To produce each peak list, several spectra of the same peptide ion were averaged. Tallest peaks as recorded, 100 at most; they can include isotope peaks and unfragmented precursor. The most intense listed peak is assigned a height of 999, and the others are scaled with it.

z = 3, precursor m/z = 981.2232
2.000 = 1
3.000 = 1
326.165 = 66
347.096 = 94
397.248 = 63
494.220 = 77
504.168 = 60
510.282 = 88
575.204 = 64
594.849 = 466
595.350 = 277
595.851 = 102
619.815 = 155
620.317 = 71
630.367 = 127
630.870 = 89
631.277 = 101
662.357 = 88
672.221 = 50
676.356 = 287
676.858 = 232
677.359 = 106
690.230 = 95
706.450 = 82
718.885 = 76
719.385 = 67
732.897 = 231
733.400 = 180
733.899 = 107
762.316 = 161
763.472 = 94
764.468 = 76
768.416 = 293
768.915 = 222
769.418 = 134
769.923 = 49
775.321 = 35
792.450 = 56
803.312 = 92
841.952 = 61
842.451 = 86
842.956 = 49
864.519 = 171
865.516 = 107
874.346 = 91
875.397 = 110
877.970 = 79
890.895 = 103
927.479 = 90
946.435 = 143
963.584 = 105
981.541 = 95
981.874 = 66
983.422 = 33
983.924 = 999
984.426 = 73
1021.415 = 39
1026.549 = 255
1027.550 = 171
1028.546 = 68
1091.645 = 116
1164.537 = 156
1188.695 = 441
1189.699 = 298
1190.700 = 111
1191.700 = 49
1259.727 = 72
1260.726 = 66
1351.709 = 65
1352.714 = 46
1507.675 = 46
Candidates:
1. IIDITHAYVPDLLAFAPGAVTGPLVHLK [0.99]
Chemical formula: C140H221N33O36 | Intensity explained: 66% | Residues the ladder does not order: I1-Y8, P10-D11, G18-A19, P23-V25, H26-K28
Peak annotations: y12^2 (594.849), y12 (1188.695), y12 iso1 (1189.699), b14^2 (768.416), b12^2 (676.356), y12^2 iso1 (595.350), b9 (1026.549), b12^2 iso1 (676.858), b13^2 (732.897), b14^2 iso1 (768.915), b13^2 iso1 (733.400), y8 (864.519), b9 iso1 (1027.550), b11^2 (619.815), b14^2 iso2 (769.418), y13^2 (630.367), y11 (1091.645), y12 iso2 (1190.700), b13^2 iso2 (733.899), y8 iso1 (865.516), b12^2 iso2 (677.359), y9 (963.584), y12^2 iso2 (595.851), y7 (763.472), b8 (927.479), y13^2 iso1 (630.870), PDLLA internal (510.282), b15^2 iso1 (842.451), y6 (706.450), y7 iso1 (764.468), y13 (1259.727), b11^2 iso1 (620.317), b9 iso2 (1028.546), y13 iso1 (1260.726), PDL internal (326.165), b12 (1351.709), y3 (397.248), b15^2 (841.952), y12 iso3 (1191.700), b14^2 iso3 (769.923), b15^2 iso2 (842.956), b12 iso1 (1352.714)

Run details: Organism(s): Zea mays. Fragmentation technique: CID.